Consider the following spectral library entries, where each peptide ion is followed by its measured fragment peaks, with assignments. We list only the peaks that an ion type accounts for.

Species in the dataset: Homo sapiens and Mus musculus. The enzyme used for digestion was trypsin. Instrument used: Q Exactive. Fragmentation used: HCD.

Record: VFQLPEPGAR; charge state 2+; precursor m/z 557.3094
(84.045 23.5%) = E-H2O immonium
(86.097 100.0%) = L/I immonium
(101.072 43.8%) = Q immonium
(102.056 13.6%) = E immonium
(120.081 36.7%) = F immonium
(175.120 13.9%) = y1+
(183.150 7.0%) = internal LP-CO
(211.144 3.9%) = internal LP
(214.155 9.6%) = internal QL-CO
(219.150 29.0%) = a2+
(227.104 4.8%) = internal PE
(242.152 7.3%) = internal QL
(247.145 19.7%) = b2+
(276.133 16.9%) = internal FQ
(313.667 7.4%) = y6++
(375.204 31.7%) = b3+
(383.205 7.2%) = y4-NH3+
(400.231 36.3%) = y4+
(626.328 95.6%) = y6+
(739.412 22.5%) = y7+
(850.444 5.1%) = b8-H2O+
(867.470 16.5%) = y8+
Assignment confidence: 0.98